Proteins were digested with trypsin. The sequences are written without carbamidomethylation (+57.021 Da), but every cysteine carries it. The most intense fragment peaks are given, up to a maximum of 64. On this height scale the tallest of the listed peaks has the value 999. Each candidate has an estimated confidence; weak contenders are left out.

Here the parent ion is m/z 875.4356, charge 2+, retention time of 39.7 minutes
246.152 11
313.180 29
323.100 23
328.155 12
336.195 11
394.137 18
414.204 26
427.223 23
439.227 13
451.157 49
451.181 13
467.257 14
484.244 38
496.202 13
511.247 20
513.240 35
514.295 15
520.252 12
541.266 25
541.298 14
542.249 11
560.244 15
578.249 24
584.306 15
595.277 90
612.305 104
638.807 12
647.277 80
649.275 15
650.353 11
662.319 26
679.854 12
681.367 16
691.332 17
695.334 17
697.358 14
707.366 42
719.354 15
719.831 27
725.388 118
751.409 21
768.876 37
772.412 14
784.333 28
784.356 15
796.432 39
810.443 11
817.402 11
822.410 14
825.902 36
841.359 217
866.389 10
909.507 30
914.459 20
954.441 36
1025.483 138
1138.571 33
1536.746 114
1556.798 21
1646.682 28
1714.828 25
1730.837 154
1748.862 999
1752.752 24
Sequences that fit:
1. VNVNGGAIALGHPVGASGC - very high
Mods: only the fixed ones
Elemental formula: C73H120N24O24S
Monoisotopic mass: 1748.8628 Da
Error: -3.5 ppm
Matched intensity: 45%
Bond coverage: 15 of 18
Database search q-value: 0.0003
Cleavage: one end was not made by the enzyme
Fragment assignments: 323.100 -> y3; 394.137 -> y4; 451.157 -> y5; 647.277 -> y7; 784.333 -> y8; 841.359 -> y9; 954.441 -> y10; 1025.483 -> y11; 513.240 -> y11++; 1138.571 -> y12; 662.319 -> y15++; 719.354 -> y16++; 1536.746 -> y17; 768.876 -> y17++; 825.902 -> y18++; 313.180 -> b3; 427.223 -> b4; 484.244 -> b5; 541.266 -> b6; 612.305 -> b7; 725.388 -> b8; 796.432 -> b9; 909.507 -> b10; 650.353 -> b14++; 595.277 -> b7-NH3; 707.366 -> b8-H2O